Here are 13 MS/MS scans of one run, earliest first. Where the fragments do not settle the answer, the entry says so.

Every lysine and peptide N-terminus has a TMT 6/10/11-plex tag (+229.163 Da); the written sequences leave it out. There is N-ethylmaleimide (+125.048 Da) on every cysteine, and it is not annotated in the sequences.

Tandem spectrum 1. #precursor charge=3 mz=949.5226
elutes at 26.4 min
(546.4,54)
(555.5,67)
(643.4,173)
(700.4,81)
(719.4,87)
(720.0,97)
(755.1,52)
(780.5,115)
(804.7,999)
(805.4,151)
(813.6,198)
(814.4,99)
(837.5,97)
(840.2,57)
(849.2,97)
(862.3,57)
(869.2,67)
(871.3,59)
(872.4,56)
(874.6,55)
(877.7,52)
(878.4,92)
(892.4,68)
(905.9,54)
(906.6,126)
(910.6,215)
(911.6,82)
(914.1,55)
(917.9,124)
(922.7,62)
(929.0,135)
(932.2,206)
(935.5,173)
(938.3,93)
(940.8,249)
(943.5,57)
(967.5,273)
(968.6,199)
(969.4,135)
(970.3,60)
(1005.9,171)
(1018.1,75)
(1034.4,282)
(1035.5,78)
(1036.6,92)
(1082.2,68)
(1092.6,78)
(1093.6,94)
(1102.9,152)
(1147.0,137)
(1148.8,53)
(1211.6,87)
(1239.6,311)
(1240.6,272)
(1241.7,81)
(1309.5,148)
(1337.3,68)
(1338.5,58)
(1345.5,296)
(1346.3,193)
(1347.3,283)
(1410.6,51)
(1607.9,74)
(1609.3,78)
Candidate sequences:
  GPNGPQGPTGFP[+15.9949]GP[+15.9949]KGPP[+15.9949]GPP[+15.9949]GK (leaning, 70%)
  something unlisted (doubtful, 30%)
Identified fragments:
546.4 → y3 +P[+15.9949]GK
643.4 → y4 +P
700.4 → y5 +G
813.6 → y6 +P[+15.9949]
910.6 → y7 +P
967.5 → y8 +G
1607.9 → y12
804.7 → y12(2+)
878.4 → y13(2+) +F
906.6 → y14(2+) +G
1005.9 → y16(2+) +PT
1034.4 → y17(2+) +G
1147.0 → y19(2+) +PQ
555.5 → b4
780.5 → b6 +PQ
837.5 → b7 +G
1092.6 → b10 +PTG
1239.6 → b11 +F
940.8 → b15(2+)
1102.9 → b19(2+)
892.4 → y7-18
1093.6 → b19-18(2+)
943.5 → precursor-18(3+)
814.4 → y6 M+1
911.6 → y7 M+1
968.6 → y8 M+1
1240.6 → b11 M+1

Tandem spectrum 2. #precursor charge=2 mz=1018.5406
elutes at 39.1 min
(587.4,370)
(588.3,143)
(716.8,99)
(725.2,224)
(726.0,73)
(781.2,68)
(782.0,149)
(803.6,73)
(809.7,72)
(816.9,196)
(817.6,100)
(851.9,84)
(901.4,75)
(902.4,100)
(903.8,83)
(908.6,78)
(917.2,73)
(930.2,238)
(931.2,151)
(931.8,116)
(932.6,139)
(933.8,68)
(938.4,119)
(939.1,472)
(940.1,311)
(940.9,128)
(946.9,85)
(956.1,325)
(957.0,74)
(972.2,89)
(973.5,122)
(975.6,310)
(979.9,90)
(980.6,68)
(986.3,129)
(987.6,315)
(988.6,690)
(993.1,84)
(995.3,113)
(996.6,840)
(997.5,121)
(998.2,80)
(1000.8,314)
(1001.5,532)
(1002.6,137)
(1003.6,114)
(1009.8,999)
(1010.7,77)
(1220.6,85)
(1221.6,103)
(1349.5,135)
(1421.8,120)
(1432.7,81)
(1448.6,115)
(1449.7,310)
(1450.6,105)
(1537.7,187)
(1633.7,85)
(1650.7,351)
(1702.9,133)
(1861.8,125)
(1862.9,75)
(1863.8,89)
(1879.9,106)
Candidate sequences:
  RLSTQ[+0.9840]FTAANELACR (leaning, 80%)
  RLSTQFTAAN[+0.9840]ELACR (doubtful, 10%)
Identified fragments (best match):
587.4 → y4
901.4 → y7 +ANE
972.2 → y8 +A
1220.6 → y10 +FT
1349.5 → y11 +Q[+0.9840]
1537.7 → y13 +ST
1650.7 → y14 +L
1449.7 → b11
782.0 → b12(2+) +L
1861.8 → b14 +AC
1421.8 → a11
1432.7 → b11-17 or y12-18
1633.7 → b13 or y14-17
1009.8 → precursor-18(2+)
588.3 → y4 M+1
1862.9 → b14 M+1

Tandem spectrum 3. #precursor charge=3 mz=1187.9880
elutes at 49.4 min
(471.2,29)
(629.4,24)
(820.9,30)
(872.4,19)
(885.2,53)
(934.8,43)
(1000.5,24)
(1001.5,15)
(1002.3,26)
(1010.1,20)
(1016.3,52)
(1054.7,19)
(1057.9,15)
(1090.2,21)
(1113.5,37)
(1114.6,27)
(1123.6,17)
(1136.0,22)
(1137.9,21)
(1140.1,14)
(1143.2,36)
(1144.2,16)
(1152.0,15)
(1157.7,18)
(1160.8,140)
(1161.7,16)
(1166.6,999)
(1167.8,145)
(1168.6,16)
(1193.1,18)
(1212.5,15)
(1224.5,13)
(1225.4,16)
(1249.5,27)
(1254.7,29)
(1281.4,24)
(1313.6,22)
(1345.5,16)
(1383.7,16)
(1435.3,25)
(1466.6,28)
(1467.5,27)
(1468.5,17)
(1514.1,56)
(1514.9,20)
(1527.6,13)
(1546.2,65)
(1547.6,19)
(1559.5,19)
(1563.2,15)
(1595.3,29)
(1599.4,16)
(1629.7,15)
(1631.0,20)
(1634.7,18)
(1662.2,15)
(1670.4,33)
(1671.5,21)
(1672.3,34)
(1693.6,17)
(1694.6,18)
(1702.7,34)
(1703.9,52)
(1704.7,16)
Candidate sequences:
  AGIPKEEVKEVYM[+15.9949]GNVIQGGEGQAPTR isolated at M+1 (fairly confident, 95%)
Modifications: oxidation on M13
Calculated mass: 3559.9277 Da
Explained intensity: 12%
Identified fragments:
629.4 → y6
1000.5 → y10
1113.5 → y11 +I
471.2 → b3 +AGI
885.2 → b10(2+)
934.8 → b11(2+) +V
1016.3 → b12(2+) +Y
1281.4 → b17(2+)
1001.5 → y10 M+1
1114.6 → y11 M+1

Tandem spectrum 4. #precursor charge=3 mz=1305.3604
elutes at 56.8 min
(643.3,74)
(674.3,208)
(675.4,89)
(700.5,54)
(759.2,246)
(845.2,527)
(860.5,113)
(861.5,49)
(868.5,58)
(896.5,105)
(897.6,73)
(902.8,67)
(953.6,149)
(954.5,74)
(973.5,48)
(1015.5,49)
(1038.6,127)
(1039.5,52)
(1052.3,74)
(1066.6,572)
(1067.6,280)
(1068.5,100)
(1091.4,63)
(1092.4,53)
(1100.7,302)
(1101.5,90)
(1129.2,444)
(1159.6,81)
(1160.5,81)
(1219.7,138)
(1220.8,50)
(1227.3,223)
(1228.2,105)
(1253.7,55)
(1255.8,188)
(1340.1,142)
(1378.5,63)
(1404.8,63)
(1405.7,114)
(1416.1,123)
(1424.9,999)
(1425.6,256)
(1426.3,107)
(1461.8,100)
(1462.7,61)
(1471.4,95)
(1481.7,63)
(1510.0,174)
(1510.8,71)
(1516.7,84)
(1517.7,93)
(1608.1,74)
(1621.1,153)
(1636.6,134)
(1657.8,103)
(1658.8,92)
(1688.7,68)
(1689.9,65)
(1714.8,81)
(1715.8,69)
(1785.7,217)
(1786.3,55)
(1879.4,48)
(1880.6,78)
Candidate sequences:
  DGLQGPVGLP[+15.9949]GPAGPVGPP[+15.9949]GEDGDKGEIGEP[+15.9949]GQK (leaning, 65%)
  something unlisted (doubtful, 35%)
Identified fragments:
674.3 → y4
860.5 → y6 +GE
973.5 → y7 +I
1159.6 → y9 +GE
1516.7 → y10 +K
759.2 → y10(2+)
845.2 → y12(2+) +GD
1100.7 → y17(2+)
1129.2 → y18(2+) +G
1227.3 → y20(2+) +PV
1255.8 → y21(2+) +G
1340.1 → y23(2+) +PA
1424.9 → y25(2+) +P[+15.9949]G
1481.7 → y26(2+) +L
1510.0 → y27(2+) +G
1608.1 → y29(2+) +PV
1636.6 → y30(2+) +G
1785.7 → y33(2+) +GLQ
643.3 → b4
700.5 → b5 +G
896.5 → b7 +PV
953.6 → b8 +G
1066.6 → b9 +L
1404.8 → b13
1461.8 → b14 +G
1657.8 → b16 +PV
1714.8 → b17 +G
1378.5 → b25(2+)
1471.4 → b27(2+) +GE
1621.1 → b30(2+) +IGE
1219.7 → b11-17
868.5 → a7
1038.6 → a9
675.4 → y4 M+1
861.5 → y6 M+1
954.5 → b8 M+1
1067.6 → b9 M+1
1220.8 → b11-17 M+1
1462.7 → b14 M+1
1517.7 → y10 M+1
1658.8 → b16 M+1
1715.8 → b17 M+1

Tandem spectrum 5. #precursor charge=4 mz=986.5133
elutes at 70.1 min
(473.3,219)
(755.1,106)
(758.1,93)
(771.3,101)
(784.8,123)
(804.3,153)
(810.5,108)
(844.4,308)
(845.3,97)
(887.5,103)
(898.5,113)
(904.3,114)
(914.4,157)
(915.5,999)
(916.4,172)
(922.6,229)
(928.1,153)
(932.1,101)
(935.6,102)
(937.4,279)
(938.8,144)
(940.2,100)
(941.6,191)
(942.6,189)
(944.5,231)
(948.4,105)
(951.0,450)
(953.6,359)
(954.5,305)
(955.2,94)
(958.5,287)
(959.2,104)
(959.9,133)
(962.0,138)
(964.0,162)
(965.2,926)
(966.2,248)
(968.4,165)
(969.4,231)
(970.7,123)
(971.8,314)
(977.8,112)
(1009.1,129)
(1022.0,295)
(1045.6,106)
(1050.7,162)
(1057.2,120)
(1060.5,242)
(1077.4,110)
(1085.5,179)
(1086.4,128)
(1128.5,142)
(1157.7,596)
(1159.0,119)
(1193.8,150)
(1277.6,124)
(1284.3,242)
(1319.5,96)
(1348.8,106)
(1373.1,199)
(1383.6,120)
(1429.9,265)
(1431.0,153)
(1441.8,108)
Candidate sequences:
  N[+0.9840]SPPPSSYPSVENTGGAVAGPHPGGSLLPTDEGLPK (leaning, 80%)
  something unlisted (doubtful, 20%)
Identified fragments:
473.3 → y2 +PK
887.5 → y6
1085.5 → y8 +PT
922.6 → y16(2+)
951.0 → y17(2+) +G
962.0 → y28(3+)
810.5 → b6
1060.5 → b8 +SY
1157.7 → b9 +P
844.4 → b14(2+)
1022.0 → b19(2+)
1050.7 → b20(2+) +G
1373.1 → b27(2+)
1429.9 → b28(2+) +L
1086.4 → y8 M+1

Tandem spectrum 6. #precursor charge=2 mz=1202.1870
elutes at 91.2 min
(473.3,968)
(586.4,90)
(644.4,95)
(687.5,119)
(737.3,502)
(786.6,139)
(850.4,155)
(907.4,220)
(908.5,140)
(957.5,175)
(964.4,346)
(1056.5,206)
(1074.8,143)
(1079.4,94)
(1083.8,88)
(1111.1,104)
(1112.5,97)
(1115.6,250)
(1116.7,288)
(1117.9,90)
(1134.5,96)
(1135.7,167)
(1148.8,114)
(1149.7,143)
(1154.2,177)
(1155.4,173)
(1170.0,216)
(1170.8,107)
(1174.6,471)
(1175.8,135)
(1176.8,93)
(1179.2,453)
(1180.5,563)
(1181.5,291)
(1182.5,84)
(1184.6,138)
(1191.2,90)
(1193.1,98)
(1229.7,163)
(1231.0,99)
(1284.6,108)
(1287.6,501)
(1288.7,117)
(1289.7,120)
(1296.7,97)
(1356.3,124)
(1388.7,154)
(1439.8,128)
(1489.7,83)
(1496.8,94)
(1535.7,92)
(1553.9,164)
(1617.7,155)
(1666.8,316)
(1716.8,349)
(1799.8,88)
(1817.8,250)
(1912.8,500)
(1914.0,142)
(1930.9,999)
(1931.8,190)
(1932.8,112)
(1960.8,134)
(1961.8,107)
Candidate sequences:
  GS[+27.9949]YGDLGGPIITTQVTIPK (fairly confident, 85%)
  something unlisted (doubtful, 15%)
Modifications: formylation on S2
Calculated mass: 2402.3463 Da
Explained intensity: 56%
Identified fragments:
473.3 → y2 +PK
586.4 → y3 +I
687.5 → y4 +T
786.6 → y5 +V
1116.7 → y8 +TTQ
1229.7 → y9 +I
1439.8 → y11 +PI
1496.8 → y12 +G
1553.9 → y13 +G
1666.8 → y14 +L
737.3 → b5
850.4 → b6 +L
907.4 → b7 +G
964.4 → b8 +G
1174.6 → b10 +PI
1287.6 → b11 +I
1388.7 → b12 +T
1489.7 → b13 +T
1617.7 → b14 +Q
1716.8 → b15 +V
1817.8 → b16 +T
1930.9 → b17 +I
1799.8 → b16-18
1193.1 → precursor-18(2+)
908.5 → b7 M+1
1117.9 → y8 M+1
1175.8 → b10 M+1
1288.7 → b11 M+1
1931.8 → b17 M+1

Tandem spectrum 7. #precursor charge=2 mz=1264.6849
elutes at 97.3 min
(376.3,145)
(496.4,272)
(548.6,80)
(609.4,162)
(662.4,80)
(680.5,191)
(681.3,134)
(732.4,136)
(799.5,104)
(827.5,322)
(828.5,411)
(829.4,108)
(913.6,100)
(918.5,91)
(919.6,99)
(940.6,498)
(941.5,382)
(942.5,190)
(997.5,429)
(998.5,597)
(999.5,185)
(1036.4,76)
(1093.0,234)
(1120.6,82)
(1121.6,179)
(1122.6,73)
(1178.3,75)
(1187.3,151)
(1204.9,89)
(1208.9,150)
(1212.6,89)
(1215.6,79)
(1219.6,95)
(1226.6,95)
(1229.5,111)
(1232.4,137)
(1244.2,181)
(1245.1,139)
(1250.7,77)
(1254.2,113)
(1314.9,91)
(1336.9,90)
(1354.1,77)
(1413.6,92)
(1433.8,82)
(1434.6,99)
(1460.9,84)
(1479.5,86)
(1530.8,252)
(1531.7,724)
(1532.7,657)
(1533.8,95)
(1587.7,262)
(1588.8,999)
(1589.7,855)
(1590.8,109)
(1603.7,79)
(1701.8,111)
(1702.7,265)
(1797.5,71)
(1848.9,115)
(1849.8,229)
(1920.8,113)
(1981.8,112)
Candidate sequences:
  HEIAFLGPPSEAMWALGDK isolated at M+1 (confident, 99%)
Modifications: only the fixed ones
Calculated mass: 2526.3347 Da
Explained intensity: 28%
Identified fragments:
376.3 → y1 +K
548.6 → y3 +GD
732.4 → y5 +AL
918.5 → y6 +W
1120.6 → y8 +AM
1336.9 → y10 +SE
1433.8 → y11 +P
1530.8 → y12 +P
496.4 → b2 +HE
609.4 → b3 +I
680.5 → b4 +A
827.5 → b5 +F
940.6 → b6 +L
997.5 → b7 +G
662.4 → b4-18
1848.9 → b15-18
799.5 → a5
1250.7 → a10
941.5 → b6 M+1

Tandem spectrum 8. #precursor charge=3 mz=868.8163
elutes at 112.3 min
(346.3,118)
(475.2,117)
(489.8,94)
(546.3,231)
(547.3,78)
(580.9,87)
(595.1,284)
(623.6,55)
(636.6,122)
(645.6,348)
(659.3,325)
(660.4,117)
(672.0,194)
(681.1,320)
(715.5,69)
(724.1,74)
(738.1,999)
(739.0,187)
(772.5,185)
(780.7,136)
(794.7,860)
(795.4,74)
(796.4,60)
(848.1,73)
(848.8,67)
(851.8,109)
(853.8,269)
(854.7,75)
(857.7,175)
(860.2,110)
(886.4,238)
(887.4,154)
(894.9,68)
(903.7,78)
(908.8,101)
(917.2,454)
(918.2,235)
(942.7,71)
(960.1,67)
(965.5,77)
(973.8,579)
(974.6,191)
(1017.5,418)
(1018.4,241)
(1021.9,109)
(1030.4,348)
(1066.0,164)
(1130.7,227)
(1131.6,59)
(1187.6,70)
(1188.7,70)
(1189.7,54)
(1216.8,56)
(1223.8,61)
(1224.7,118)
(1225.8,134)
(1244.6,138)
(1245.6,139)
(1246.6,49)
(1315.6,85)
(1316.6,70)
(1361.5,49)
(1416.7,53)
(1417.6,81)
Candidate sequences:
  EKFS[+27.9949]PLTANLMNLLAENGR (fairly confident, 85%)
  something unlisted (doubtful, 15%)
Modifications: formylation on S4
Calculated mass: 2603.4147 Da
Explained intensity: 65%
Identified fragments:
346.3 → y3 +NGR
475.2 → y4 +E
546.3 → y5 +A
659.3 → y6 +L
772.5 → y7 +L
886.4 → y8 +N
1017.5 → y9 +M
1244.6 → y11 +NL
1315.6 → y12 +A
1416.7 → y13 +T
489.8 → b4(2+)
1188.7 → b6 +PL
595.1 → b6(2+)
645.6 → b7(2+) +T
681.1 → b8(2+) +A
738.1 → b9(2+) +N
794.7 → b10(2+) +L
860.2 → b11(2+) +M
917.2 → b12(2+) +N
973.8 → b13(2+) +L
1030.4 → b14(2+) +L
1066.0 → b15(2+) +A
547.3 → y5 M+1
660.4 → y6 M+1
887.4 → y8 M+1
1018.4 → y9 M+1
1189.7 → b6 M+1
1316.6 → y12 M+1

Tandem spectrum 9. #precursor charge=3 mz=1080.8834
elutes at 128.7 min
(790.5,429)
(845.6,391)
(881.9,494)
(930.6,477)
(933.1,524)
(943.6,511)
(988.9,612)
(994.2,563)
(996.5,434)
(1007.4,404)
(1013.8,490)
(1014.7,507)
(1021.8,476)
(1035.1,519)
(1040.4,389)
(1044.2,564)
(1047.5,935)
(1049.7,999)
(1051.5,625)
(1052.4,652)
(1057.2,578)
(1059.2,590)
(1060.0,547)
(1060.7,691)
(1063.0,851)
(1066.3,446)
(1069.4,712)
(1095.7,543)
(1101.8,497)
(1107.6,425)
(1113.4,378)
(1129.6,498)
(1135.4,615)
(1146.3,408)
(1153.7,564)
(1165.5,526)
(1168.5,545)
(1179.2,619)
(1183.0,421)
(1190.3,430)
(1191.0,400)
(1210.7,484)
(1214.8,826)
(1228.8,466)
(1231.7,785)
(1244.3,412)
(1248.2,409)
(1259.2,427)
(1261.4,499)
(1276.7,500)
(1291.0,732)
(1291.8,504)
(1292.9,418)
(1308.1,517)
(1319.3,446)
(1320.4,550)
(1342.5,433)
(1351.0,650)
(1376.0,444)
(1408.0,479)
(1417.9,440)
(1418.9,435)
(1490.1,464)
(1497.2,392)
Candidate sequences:
  LSPRIDGPPTPGSLRFDGSP[+15.9949]GQMGGGGPMR isolated at M+1 (doubtful, 15%)
  LSPRIDGPPTPGSLRFDGSPGQM[+15.9949]GGGGPMR isolated at M+1 (doubtful, 10%)
  LSPRIDGPPTPGSLRFDGSPGQMGGGGPM[+15.9949]R isolated at M+1 (doubtful, 10%)
  LSPRIDGPPTP[+15.9949]GSLRFDGSPGQMGGGGPMR isolated at M+1 (doubtful, 10%)
  something unlisted (tentative, 55%)
Too few site-determining ions to place the modification firmly.
Identified fragments (best match):
1060.7 → y11
988.9 → y20(2+)
1417.9 → b12
1418.9 → b12 M+1

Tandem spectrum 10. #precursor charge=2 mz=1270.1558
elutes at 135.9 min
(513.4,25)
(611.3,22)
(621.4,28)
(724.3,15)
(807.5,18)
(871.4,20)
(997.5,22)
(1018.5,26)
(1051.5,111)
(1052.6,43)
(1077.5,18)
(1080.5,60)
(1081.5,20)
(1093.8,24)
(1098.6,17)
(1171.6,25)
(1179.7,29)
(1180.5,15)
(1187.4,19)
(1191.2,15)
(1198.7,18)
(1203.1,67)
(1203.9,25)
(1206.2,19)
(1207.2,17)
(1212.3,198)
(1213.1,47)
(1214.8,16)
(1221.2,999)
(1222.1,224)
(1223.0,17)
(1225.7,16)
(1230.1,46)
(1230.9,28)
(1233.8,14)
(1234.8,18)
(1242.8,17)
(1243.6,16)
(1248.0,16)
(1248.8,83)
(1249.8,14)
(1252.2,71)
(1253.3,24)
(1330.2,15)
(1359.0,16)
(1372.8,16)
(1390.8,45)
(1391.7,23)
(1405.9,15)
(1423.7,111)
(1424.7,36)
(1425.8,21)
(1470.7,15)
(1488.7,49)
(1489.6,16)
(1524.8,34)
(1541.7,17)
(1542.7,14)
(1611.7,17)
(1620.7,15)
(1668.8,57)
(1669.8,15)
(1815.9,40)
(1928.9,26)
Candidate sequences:
  S[+79.9663]VDIFGSTPFQPFSVSASK (confident, 98%)
Modifications: phosphorylation on S1
Calculated mass: 2538.2813 Da
Explained intensity: 57%
Identified fragments:
621.4 → y4
1051.5 → y8
1179.7 → y9 +Q
1423.7 → y11 +PF
1524.8 → y12 +T
1668.8 → y14 +GS
1815.9 → y15 +F
1928.9 → y16 +I
611.3 → b3 +S[+79.9663]VD
724.3 → b4 +I
871.4 → b5 +F
1488.7 → b11
513.4 → b3-98
997.5 → b7-18
1018.5 → b8-98
1390.8 → b11-98
1221.2 → precursor-98(2+)
1052.6 → y8 M+1
1180.5 → y9 M+1
1391.7 → b11-98 M+1
1424.7 → y11 M+1
1489.6 → b11 M+1
1669.8 → y14 M+1

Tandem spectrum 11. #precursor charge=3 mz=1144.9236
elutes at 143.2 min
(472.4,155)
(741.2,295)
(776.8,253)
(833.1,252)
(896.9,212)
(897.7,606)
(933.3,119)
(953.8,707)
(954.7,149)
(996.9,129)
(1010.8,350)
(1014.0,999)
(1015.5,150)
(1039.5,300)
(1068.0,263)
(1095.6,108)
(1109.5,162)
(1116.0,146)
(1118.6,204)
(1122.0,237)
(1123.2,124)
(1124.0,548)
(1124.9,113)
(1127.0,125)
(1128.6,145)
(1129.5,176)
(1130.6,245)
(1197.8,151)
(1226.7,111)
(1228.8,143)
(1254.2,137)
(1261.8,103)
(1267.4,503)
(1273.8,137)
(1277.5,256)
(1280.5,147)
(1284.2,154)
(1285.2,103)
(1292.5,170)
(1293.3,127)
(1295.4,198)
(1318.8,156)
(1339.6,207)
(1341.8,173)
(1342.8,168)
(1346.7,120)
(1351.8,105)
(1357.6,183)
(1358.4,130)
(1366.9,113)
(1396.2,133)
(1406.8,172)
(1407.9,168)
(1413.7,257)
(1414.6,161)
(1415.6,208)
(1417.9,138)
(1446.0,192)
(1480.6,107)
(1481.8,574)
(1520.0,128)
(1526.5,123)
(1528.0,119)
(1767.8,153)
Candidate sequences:
  LAASEAATAISHQ[+0.9840]AIQILGGM[+15.9949]GYVTEMPAER (leaning, 80%)
  LAASEAATAISHQ[+0.9840]AIQILGGMGYVTEM[+15.9949]PAER (doubtful, 10%)
Too few site-determining ions to place the modification firmly.
Identified fragments (best match):
472.4 → y4
1095.6 → y9
1413.7 → y13
1526.5 → y14 +L
1767.8 → y16 +QI
1109.5 → y20(2+)
1366.9 → y26(2+)
1015.5 → b9
1128.6 → b10 +I
1481.8 → b13 +SHQ[+0.9840]
897.7 → b16(2+) +AIQ
953.8 → b17(2+) +I
1010.8 → b18(2+) +L
1039.5 → b19(2+) +G
1068.0 → b20(2+) +G
1415.6 → b26(2+)
1339.6 → y12-17
1406.8 → b26-18(2+)
1414.6 → y13 M+1

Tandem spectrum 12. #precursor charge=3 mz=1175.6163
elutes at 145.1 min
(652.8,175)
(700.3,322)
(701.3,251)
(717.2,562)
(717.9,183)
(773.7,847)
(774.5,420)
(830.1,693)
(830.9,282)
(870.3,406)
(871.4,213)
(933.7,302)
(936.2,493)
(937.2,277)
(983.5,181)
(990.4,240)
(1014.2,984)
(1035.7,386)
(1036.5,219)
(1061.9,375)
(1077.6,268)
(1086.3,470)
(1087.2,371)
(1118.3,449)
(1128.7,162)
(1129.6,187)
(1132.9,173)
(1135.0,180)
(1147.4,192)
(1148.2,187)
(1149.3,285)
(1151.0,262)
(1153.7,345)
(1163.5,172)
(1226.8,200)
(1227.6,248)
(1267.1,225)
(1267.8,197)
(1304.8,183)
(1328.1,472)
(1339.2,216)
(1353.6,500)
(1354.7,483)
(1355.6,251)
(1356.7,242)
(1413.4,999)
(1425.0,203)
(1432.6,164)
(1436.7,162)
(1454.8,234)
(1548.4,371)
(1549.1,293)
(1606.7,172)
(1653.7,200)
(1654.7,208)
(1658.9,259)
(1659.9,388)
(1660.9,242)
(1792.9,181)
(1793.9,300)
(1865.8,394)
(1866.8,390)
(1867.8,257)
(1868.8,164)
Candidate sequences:
  REEFVQ[+0.9840]WVELLPDAQTPSWLGLPNNAER (tentative, 45%)
  REEFVQWVELLPDAQTPSWLGLPNNAER isolated at M+1 (doubtful, 20%)
  REEFVQWVELLPDAQ[+0.9840]TPSWLGLPNNAER (doubtful, 15%)
  something unlisted (doubtful, 20%)
Identified fragments (best match):
700.3 → y6
870.3 → y8 +GL
983.5 → y9 +L
1353.6 → y12 +PSW
1454.8 → y13 +T
1653.7 → y15 +AQ
1865.8 → y17 +PD
933.7 → y17(2+)
990.4 → y18(2+) +L
1304.8 → b8
652.8 → b8(2+)
717.2 → b9(2+) +E
1659.9 → b11 +LL
830.9 → b11(2+)
1036.5 → b15(2+)
1086.3 → b16(2+) +T
1135.0 → b17(2+) +P
1328.1 → b20(2+) +SWL
1413.4 → b22(2+) +GL
1436.7 → y13-18
1077.6 → b16-18(2+)
871.4 → y8 M+1
1354.7 → y12 M+1
1654.7 → y15 M+1
1660.9 → b11 M+1
1866.8 → y17 M+1

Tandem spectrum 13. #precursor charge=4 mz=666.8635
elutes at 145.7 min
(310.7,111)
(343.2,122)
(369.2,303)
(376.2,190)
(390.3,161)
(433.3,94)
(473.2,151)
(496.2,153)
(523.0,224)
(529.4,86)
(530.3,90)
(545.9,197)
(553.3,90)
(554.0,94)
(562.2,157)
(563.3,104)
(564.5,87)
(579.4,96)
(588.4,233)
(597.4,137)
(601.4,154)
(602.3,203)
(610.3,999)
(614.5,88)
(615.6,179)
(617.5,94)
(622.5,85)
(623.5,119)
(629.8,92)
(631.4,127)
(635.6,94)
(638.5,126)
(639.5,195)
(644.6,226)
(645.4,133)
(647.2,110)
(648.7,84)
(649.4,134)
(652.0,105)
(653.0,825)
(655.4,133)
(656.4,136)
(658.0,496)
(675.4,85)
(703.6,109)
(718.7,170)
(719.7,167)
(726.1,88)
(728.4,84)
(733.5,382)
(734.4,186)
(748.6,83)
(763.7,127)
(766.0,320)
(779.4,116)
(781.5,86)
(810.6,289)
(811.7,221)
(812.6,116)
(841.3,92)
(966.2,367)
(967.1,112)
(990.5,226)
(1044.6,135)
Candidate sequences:
  VPPPLPDVPGICMVDPEALPPR isolated at M+1 (tentative, 55%)
  something unlisted (tentative, 45%)
Identified fragments:
369.2 → y3 +PPR
553.3 → y5 +AL
779.4 → y7 +PE
810.6 → y14(2+)
966.2 → y17(2+) +PDV
1044.6 → b8
656.4 → b11(2+) +PGI
733.5 → b5 or y12(2+)

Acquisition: Origin (species): Mus musculus. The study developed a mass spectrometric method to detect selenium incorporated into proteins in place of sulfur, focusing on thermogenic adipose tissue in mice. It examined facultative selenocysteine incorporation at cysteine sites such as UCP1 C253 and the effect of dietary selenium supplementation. The protein sample was treated with trypsin for digestion. Setup: LTQ Orbitrap Velos, CID. Fragments were measured at unit resolution, so match them within 0.5 m/z.